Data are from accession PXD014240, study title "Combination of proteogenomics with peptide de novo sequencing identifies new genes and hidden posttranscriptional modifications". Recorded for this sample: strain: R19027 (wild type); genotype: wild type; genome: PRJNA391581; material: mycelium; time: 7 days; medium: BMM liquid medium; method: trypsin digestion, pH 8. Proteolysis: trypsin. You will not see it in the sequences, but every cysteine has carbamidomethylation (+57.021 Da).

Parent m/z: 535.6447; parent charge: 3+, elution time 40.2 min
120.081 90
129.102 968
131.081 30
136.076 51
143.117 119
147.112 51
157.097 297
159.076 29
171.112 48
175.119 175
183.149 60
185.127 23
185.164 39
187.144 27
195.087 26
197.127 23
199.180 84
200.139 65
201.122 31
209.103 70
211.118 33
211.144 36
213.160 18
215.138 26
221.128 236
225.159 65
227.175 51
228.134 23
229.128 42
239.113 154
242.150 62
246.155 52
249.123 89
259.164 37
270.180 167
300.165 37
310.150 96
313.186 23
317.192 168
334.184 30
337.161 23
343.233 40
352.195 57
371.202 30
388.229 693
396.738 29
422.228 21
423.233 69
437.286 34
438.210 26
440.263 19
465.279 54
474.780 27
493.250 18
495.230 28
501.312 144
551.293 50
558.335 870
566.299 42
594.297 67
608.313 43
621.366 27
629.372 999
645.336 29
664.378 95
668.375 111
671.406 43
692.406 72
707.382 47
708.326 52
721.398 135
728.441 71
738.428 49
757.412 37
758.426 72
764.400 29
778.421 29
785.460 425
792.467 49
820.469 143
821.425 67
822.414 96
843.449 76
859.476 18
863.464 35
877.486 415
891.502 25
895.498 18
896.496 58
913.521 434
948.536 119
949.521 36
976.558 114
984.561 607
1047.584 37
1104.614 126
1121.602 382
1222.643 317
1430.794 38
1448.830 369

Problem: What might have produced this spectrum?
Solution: GVLITHAQGVAGIAAAR (0.99)

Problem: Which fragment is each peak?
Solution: 175.119 is y1, 246.155 is y2, 317.192 is y3, 388.229 is y4, 501.312 is y5, 558.335 is y6, 629.372 is y7, 728.441 is y8, 785.460 is y9, 913.521 is y10, 984.561 is y11, 668.375 is y14^2+, 1448.830 is y15, 157.097 is b2, 270.180 is b3, 621.366 is b6, 692.406 is b7, 820.469 is b8, 877.486 is b9, 976.558 is b10, 1047.584 is b11, 1104.614 is b12, 1430.794 is b16, 229.128 is y2-NH3, 300.165 is y3-NH3, 371.202 is y4-NH3, 896.496 is y10-NH3, 859.476 is b9-H2O, 129.102 is a2, 792.467 is a8, 143.117 is int. VA-CO, 171.112 is int. VA, 185.127 is int. IA, 185.164 is int. VL-CO, 187.144 is int. IT-CO, 197.127 is int. IT-H2O, 199.180 is int. LI-CO, 209.103 is int. HA, 211.118 is int. TH-CO, 213.160 is int. VL, 215.138 is int. IT, 227.175 is int. LI, 228.134 is int. GVA, 239.113 is int. TH, 242.150 is int. AGI, 310.150 is int. THA, 313.186 is int. AGIA, 334.184 is int. ITH-H2O, 337.161 is int. HAQ, 352.195 is int. ITH, 423.233 is int. ITHA, 438.210 is int. THAQ, 465.279 is int. LITH

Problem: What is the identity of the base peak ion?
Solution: mz=629.372; ion=y7; description=the last 7 residues (AGIAAAR), charge 1+

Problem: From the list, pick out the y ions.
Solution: y1, y2, y3, y4, y5, y6, y7, y8, y9, y10, y11, y14 and y15.

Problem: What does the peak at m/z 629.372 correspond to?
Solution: m/z 629.372, ion y7, the last 7 residues (AGIAAAR), charge 1+.

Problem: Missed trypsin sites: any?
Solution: No site was missed.